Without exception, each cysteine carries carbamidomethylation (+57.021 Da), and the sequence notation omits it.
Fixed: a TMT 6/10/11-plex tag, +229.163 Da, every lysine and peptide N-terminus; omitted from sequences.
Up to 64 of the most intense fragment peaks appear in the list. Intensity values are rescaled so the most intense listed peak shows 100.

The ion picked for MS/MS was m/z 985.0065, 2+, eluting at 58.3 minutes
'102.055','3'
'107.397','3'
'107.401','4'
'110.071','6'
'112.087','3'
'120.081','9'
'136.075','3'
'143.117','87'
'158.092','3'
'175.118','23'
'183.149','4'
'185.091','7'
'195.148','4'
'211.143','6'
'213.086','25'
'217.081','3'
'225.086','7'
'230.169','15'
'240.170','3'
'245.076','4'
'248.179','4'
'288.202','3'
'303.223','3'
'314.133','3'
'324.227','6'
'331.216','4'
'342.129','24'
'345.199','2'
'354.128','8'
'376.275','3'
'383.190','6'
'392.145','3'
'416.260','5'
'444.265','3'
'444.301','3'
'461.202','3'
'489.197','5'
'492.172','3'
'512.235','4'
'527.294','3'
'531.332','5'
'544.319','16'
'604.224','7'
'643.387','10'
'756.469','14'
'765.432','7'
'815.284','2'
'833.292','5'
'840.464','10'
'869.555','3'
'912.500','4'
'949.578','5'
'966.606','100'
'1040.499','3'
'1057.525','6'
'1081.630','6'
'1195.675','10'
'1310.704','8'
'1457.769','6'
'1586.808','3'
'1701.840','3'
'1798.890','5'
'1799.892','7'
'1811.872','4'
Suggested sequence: TLSFSFPPNTVTGSER
Confidence in the match: 0.90
Calculated monoisotopic mass: 1968.0155 Da
Cleavages seen: 6 of 15
Taxon: Homo sapiens
Stretches of unproven order: F4-S5, P7-E15
Peak assignments: 102.055: Imm-E, 112.087: Imm-R-NH3, 120.081: Imm-F, 158.092: y1-NH3, 175.118: y1, 230.169: whole tag, 303.223: a1, 331.216: b1, 444.301: b2, 531.332: b3, 765.432: b5, 912.500: b6, 1040.499: y10-NH3, 1057.525: y10

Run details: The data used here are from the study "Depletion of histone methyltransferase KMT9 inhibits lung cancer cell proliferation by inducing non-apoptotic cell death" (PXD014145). Sample from Homo sapiens. Experimental condition: strain: A549; material: cells; time: 3 days after transfection; medium: DMEM with 10% fetal calf serum; mixed conditions: siControl and siKMT9alpha knock-down, 4 replicates each. Digestion of the proteins employed trypsin. For these measurements the instrument was Q Exactive and fragmentation was done by HCD.